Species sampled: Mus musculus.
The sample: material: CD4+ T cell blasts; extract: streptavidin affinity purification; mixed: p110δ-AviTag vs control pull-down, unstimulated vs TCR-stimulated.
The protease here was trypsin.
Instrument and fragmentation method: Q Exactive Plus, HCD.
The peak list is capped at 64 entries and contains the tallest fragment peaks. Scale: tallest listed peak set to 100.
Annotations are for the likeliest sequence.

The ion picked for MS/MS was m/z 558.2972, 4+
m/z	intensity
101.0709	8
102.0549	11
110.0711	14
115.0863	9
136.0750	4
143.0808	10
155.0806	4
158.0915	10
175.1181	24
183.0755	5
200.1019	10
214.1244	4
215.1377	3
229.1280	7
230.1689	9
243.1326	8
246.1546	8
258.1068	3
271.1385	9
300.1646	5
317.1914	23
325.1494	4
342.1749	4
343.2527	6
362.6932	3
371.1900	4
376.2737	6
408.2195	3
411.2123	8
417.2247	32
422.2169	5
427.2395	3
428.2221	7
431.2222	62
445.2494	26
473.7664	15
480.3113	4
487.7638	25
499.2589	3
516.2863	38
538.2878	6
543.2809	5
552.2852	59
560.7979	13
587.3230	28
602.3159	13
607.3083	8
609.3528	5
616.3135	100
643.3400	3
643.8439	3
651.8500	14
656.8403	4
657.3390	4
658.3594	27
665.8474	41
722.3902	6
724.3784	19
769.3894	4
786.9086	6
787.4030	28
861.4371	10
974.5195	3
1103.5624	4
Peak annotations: imm(Q) 101.0709, imm(E) 102.0549, imm(H) 110.0711, int(AA-CO) 115.0863, int(AA) 143.0808, y1-NH3+ 158.0915, y1+ 175.1181, int(AQ) 200.1019, int(LE-CO) 215.1377, y2-NH3+ 229.1280, cleaved tag 230.1689, int(LE) 243.1326, y2+ 246.1546, int(EQ) 258.1068, int(AAQ) 271.1385, y3-NH3+ 300.1646, y3+ 317.1914, int(AAAQ) 342.1749, b1+ 343.2527, b4++ 362.6932, int(LEQ) 371.1900, b8+++ 411.2123, b5-H2O++ 422.2169, y4-H2O+ 427.2395, y4-NH3+ 428.2221, b5++ 431.2222, y4+ 445.2494, b2+ 480.3113, b6++ 487.7638, y5-NH3+ 499.2589, y5+ 516.2863, b7-H2O++ 543.2809, b7++ 552.2852, y6+ 587.3230, b8-H2O++ 607.3083, b3+ 609.3528, b8++ 616.3135, b9-H2O++ 656.8403, b9-NH3++ 657.3390, y7+ 658.3594, b9++ 665.8474, b10++ 722.3902, b4+ 724.3784, y8-H2O+ 769.3894, b11++ 786.9086, y8+ 787.4030, b5+ 861.4371, b6+ 974.5195, b7+ 1103.5624
Call: (+229.16)-LHEDHLEQVLEAAAQAAR
Match confidence: 0.99
Calculated monoisotopic mass: 2229.1705 Da
Backbone bonds with an ion: 17 of 17
Measured neutral mass: 2229.160 Da
Residues the ladder does not order: none